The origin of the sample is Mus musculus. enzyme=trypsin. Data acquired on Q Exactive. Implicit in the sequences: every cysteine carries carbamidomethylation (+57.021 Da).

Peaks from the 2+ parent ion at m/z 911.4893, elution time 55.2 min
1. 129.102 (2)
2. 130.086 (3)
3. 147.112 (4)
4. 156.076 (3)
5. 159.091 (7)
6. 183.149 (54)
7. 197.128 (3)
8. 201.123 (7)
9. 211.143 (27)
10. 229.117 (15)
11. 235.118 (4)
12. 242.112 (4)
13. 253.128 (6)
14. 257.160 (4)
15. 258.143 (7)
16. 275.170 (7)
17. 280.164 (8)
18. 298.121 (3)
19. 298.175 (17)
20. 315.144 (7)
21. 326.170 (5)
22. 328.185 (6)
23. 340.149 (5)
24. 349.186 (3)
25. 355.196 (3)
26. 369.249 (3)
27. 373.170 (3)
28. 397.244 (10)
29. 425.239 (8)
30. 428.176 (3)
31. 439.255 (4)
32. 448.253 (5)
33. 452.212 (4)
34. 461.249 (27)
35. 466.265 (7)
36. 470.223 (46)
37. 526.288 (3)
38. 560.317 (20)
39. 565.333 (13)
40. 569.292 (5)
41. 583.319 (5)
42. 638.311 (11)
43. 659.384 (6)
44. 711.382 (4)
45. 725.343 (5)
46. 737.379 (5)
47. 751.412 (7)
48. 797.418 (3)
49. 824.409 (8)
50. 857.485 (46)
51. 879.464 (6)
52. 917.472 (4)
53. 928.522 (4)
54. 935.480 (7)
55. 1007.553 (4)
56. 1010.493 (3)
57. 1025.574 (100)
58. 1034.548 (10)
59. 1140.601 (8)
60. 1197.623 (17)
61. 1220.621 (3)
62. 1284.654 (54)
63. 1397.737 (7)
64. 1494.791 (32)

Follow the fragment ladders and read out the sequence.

The precursor's neutral mass is 1820.964 Da, given m/z 911.4893 and charge 2+.

Reading from the C-terminal end, the y series starts at water plus a proton (19.018):
y1 147.112: +128.094 = K
y2 275.170: +128.058 = Q
y3 461.249: +186.079 = W
y4 560.317: +99.068 = V
y5 659.384: +99.067 = V
y7 857.485: +198.101 = tentatively P + T, order unknown
y8 928.522: +71.037 = A
y9 1025.574: +97.052 = P
y10 1140.601: +115.027 = D
y11 1197.623: +57.022 = G
y12 1284.654: +87.031 = S
y13 1397.737: +113.083 = L/I
y14 1494.791: +97.054 = P
Delta (MH+ - last y): 327.18 = a gap (residues unknown)

b series (read from the N-terminus; start 1.007, a proton):
b2 229.117: +228.110 = tentatively D + L/I, or E + V, or M + P, order unknown
b3 328.185: +99.068 = V
b4 425.239: +97.054 = P

Partial sequence: [gap 228.110]VPLSGDPA[gap 198.101]VVWQK. Leu and Ile weigh the same, so both are written L.

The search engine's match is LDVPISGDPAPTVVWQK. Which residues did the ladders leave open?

228.110: LD, 228.111 by calculation
198.101: PT, 198.100 by calculation
Calculated mass 1820.967 Da; observed 1820.964 Da.

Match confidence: firm
Fragment matches: 129.10 is y1-18 | 130.09 is y1-17 | 147.11 is y1 | 159.09 is Imm-W | 183.15 is PI-28 internal | 197.13 is VP internal | 201.12 is a2 | 211.14 is PI internal | 229.12 is b2 | 257.16 is y2-18 | 258.14 is y2-17 | 275.17 is y2 | 280.16 is PIS-18 internal | 298.18 is PIS internal | 315.14 is WQ internal | 328.19 is b3 | 355.20 is PISG internal | 373.17 is ISGD internal | 397.24 is a4 | 425.24 is b4 | 461.25 is y3 | 466.27 is PAPTV internal | 470.22 is PISGD internal | 560.32 is y4 | 565.33 is PAPTVV internal | 583.32 is PTVVW internal | 659.38 is y5 | 711.38 is PTVVWQ internal | 857.49 is y7 | 928.52 is y8 | 1025.57 is y9 | 1140.60 is y10 | 1197.62 is y11 | 1284.65 is y12 | 1397.74 is y13 | 1494.79 is y14